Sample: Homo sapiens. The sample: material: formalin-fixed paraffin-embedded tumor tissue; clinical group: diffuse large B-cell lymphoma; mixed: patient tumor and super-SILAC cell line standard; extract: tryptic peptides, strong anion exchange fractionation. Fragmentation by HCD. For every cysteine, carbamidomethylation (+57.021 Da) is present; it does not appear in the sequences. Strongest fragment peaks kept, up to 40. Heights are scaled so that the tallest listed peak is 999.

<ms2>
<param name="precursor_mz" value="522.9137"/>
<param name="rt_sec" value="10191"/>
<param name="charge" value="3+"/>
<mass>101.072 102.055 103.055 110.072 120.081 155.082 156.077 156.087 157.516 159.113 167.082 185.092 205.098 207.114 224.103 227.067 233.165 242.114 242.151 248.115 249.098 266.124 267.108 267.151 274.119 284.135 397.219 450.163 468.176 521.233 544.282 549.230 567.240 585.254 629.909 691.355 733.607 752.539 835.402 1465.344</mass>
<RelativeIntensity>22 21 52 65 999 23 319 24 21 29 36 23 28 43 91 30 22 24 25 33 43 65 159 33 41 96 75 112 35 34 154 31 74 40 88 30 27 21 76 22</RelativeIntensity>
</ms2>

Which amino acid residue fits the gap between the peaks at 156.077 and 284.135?
Here the gap is 128.058, a match for glutamine (Q) with its residue mass of 128.059.

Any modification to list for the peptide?
The answer is no.

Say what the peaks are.
  156.077 y1 +H
  284.135 y2 +Q
  397.219 y3 +L
  544.282 y4 +F
  691.355 y5 +F
  835.402 y7 +GS
  585.254 b6
  266.124 y2-H2O
  267.108 y2-NH3
  227.067 b2-H2O
  468.176 b5-H2O
  567.240 b6-H2O
  102.055 a1
  155.082 internal GP
  167.082 internal PS-H2O
  185.092 internal PS
  205.098 internal FG
  224.103 internal GPS-H2O
  242.114 internal GPS
  242.151 internal LQ
  101.072 Q immonium
  110.072 H immonium
  120.081 F immonium

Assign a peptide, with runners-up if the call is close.
EDGPSVFGSFFLQH (99%)